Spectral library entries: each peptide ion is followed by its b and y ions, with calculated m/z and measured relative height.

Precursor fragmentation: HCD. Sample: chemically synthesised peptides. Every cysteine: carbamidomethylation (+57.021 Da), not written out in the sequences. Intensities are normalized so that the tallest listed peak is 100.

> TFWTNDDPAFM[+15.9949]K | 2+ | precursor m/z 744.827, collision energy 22
-----
147.113|5 (y1),
249.123|27 (b2),
294.148|13 (y2),
435.203|17 (b3),
441.217|8 (y3),
512.254|2 (y4),
536.250|9 (b4),
609.307|33 (y5),
620.769|100 (y10++),
650.293|2 (b5),
694.303|5 (y11++),
724.333|9 (y6),
765.320|4 (b6),
839.360|11 (y7),
880.347|6 (b7),
953.403|26 (y8),
1048.437|3 (b9),
1054.451|42 (y9),
1195.505|2 (b10),
1240.530|27 (y10),
1342.541|2 (b11)
-----

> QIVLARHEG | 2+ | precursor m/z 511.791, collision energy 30
-----
242.150|62 (b2),
341.218|25 (b3),
341.685|9 (y6++),
342.141|9 (y3),
391.219|46 (y7++),
409.753|8 (b7++),
447.761|16 (y8++),
454.302|4 (b4),
474.275|21 (b8++),
498.242|9 (y4),
569.279|61 (y5),
681.441|11 (b6),
682.363|100 (y6),
781.432|71 (y7),
818.500|10 (b7)
-----

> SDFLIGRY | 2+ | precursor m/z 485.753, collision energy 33
-----
182.081|6 (y1),
203.066|19 (b2),
311.190|1 (y5++),
338.182|2 (y2),
350.135|32 (b3),
395.204|47 (y3),
463.219|5 (b4),
508.288|100 (y4),
621.372|58 (y5),
768.440|29 (y6),
883.467|3 (y7)
-----

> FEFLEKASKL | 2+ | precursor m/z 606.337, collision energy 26
-----
132.102|4 (y1),
260.197|9 (y2),
277.118|100 (b2),
347.229|7 (y3),
394.747|2 (y7++),
418.266|8 (y4),
424.187|34 (b3),
468.282|64 (y8++),
532.803|19 (y9++),
537.271|6 (b4),
540.790|21 (b9++),
546.361|18 (y5),
666.313|6 (b5),
675.404|37 (y6),
788.488|36 (y7),
794.408|3 (b6),
865.445|7 (b7),
935.556|85 (y8),
952.477|12 (b8),
1064.599|8 (y9),
1080.572|3 (b9)
-----

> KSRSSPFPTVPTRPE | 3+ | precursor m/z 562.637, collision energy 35
-----
148.060|9 (y1),
245.113|2 (y2),
300.161|17 (y5++),
322.180|10 (b6++),
349.695|2 (y6++),
395.714|18 (b7++),
401.214|2 (y3),
444.240|6 (b8++),
448.745|6 (y8++),
494.764|9 (b9++),
502.262|7 (y4),
544.298|3 (b10++),
546.299|3 (b5),
599.315|100 (y5),
643.352|3 (b6),
698.383|15 (y6),
721.399|2 (b13++),
779.405|4 (y14++),
790.421|31 (b7),
799.431|18 (y7),
896.484|25 (y8),
988.521|2 (b9),
1043.552|2 (y9),
1087.589|2 (b10)
-----

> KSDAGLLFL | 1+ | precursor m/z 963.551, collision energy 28
-----
279.170|3 (y2),
331.161|5 (b3),
392.254|2 (y3),
402.198|8 (b4),
459.220|9 (b5),
572.304|61 (b6),
633.397|3 (y6),
685.388|100 (b7),
832.456|74 (b8),
835.456|2 (y8)
-----